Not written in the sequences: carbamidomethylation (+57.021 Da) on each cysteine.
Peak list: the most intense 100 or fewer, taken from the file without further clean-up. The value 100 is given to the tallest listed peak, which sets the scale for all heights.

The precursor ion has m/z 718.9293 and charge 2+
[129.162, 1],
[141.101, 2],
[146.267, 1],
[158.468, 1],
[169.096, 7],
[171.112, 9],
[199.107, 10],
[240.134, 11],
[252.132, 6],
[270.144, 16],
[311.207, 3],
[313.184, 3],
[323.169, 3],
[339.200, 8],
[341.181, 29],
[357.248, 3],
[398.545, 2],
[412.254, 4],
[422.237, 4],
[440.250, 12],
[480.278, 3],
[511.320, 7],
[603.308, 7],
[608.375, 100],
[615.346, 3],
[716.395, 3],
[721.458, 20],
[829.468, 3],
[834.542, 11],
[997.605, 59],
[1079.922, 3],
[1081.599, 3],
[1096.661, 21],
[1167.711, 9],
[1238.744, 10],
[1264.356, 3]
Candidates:
1) TPAAVYILPPGPLK (0.99)
Mods: none; Formula: C70H113N15O17; Calculated monoisotopic mass: 1435.8439 Da; Mass error: +0.1 ppm; Intensity explained: 89%; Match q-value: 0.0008; Observed mass: 1435.844 Da
Matched peaks:
608.375,y6
997.605,y9
341.181,b4
721.458,y7
270.144,b3
440.250,b5
834.542,y8
240.134,internal-PAA
1238.744,y12
199.107,b2
1167.711,y11
171.112,a2
339.200,internal-PAAV
603.308,b6
511.320,y5
169.096,internal-PA
252.132,b3-H2O
422.237,b5-H2O
412.254,a5
716.395,b7
313.184,a4
357.248,y3
615.346,internal-PAAVYI
323.169,b4-H2O
141.101,internal-PA-CO

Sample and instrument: The origin of the sample is Paramecium tetraurelia. enzyme=trypsin. Instrument used: timsTOF Pro 2.